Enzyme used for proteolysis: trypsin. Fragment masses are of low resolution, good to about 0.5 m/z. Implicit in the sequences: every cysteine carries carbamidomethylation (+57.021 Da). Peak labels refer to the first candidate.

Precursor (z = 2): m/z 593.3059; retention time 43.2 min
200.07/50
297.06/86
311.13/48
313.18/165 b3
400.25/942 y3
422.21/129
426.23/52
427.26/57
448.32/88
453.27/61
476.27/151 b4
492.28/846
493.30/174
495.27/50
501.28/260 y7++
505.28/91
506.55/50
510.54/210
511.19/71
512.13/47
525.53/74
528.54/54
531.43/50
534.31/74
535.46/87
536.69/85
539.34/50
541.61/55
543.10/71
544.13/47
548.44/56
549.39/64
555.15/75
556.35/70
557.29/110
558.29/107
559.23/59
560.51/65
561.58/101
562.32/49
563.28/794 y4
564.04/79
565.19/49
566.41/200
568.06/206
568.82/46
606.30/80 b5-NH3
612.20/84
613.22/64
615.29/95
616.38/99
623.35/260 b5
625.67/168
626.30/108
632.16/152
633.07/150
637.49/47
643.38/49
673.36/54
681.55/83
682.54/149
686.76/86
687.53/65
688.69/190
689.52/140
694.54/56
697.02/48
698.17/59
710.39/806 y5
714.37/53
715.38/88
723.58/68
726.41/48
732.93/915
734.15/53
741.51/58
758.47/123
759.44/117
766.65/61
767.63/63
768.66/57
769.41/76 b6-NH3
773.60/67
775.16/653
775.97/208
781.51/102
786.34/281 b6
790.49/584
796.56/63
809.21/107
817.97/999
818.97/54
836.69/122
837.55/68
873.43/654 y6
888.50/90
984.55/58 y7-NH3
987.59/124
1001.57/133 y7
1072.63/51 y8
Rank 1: IAQYFYPQR - confident
Modifications: none
Chemical formula: C57H80N14O14
Calculated monoisotopic mass: 1184.5978 Da
Precursor error: -0.5 ppm
Share of listed intensity explained: 30%
Neutral mass: 1184.597 Da
Stretches of unproven order: P7-R9